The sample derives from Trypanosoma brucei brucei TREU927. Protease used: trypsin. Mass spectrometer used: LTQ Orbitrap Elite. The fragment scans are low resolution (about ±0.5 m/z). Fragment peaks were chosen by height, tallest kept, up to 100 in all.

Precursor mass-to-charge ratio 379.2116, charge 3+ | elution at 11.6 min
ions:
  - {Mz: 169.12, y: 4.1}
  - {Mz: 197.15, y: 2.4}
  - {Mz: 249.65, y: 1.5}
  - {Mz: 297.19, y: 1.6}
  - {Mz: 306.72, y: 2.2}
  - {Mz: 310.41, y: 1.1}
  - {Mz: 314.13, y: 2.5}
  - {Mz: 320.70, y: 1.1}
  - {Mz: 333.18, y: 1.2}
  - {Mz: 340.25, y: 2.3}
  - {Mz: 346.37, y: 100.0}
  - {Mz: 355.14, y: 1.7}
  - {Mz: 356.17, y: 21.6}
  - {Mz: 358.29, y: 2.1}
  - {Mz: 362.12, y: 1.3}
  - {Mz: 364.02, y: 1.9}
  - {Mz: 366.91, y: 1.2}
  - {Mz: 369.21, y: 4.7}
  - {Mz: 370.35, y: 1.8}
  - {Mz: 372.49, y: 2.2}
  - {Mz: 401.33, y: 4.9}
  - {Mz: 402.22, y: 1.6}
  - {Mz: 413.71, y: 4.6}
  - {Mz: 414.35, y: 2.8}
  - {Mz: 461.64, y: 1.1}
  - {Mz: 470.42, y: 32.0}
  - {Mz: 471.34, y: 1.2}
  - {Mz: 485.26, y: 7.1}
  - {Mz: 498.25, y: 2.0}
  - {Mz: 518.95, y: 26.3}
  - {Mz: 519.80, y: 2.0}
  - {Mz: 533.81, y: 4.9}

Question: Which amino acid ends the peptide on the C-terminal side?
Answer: Arginine, R.

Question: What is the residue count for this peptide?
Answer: The peptide is 11 residues long.

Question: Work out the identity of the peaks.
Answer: 169.12 [a2]; 197.15 [b2]; 413.71 [y8(2+)]; 470.42 [y9(2+)]; 518.95 [y10(2+)]

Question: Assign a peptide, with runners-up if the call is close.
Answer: VPLGGEHLTGR
How sure: very strong